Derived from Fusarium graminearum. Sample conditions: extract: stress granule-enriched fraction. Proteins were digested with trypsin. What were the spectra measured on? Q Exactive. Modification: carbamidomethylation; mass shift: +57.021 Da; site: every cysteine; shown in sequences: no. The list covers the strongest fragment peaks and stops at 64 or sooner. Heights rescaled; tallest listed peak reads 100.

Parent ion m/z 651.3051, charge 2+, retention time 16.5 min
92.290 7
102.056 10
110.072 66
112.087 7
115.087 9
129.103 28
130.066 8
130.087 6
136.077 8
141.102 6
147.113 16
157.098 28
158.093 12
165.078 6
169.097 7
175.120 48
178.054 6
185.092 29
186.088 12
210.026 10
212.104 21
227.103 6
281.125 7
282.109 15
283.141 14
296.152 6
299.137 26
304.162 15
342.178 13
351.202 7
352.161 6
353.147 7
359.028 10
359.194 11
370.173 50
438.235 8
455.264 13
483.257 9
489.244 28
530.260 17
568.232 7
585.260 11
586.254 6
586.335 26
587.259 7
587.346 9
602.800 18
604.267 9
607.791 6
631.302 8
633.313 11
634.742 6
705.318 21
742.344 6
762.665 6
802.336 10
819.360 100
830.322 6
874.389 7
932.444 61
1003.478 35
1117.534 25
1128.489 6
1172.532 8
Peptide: SPNAINTDNAER [very strong]
Elemental formula: C51H84N18O22
Precursor error: -3.9 ppm
Backbone bonds with an ion: 10 of 11
Identified fragments:
imm E: 102.056
imm R-NH3: 112.087
a2: 157.098
y1-NH3: 158.093
y1: 175.120
b2: 185.092
internal NA: 186.088
internal PN: 212.104
b3-H2O: 281.125
b3-NH3: 282.109
internal PNA: 283.141
b3: 299.137
y2: 304.162
a4: 342.178
b4-H2O: 352.161
b4-NH3: 353.147
b4: 370.173
a5: 455.264
b5: 483.257
y4: 489.244
y5-H2O: 586.254
y5: 604.267
y11++: 607.791
y6: 705.318
y7-NH3: 802.336
y7: 819.360
y8: 932.444
y9: 1003.478
y10: 1117.534